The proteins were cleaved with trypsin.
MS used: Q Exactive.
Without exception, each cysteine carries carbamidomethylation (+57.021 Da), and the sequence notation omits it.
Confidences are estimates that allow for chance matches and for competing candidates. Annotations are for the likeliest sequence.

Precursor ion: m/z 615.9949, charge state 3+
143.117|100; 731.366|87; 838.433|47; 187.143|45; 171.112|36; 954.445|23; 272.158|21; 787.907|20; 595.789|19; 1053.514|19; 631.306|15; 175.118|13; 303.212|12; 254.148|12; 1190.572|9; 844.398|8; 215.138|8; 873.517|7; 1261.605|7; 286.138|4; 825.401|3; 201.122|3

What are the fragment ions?
175.118  y1 +R
303.212  y2 +K
825.401  y6
954.445  y7 +E
1053.514  y8 +V
1190.572  y9 +H
595.789  y9++
1261.605  y10 +A
631.306  y10++
731.366  y12++ +SI
787.907  y13++ +I
838.433  y14++ +T
171.112  b2 +GI
272.158  b3 +T
254.148  b3-H2O
143.117  a2
187.143  int. IT-CO
201.122  int. IS
215.138  int. IT

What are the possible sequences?
1. GITISIAHVEYQ(deam)TEKR (very likely)

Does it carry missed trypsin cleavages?
1, C-terminal to K15.

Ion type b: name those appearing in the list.
b2 and b3.

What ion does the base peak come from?
The ion a2 gives the peak at m/z 143.117; it corresponds to the first 2 residues (GI), charge 1+, minus CO.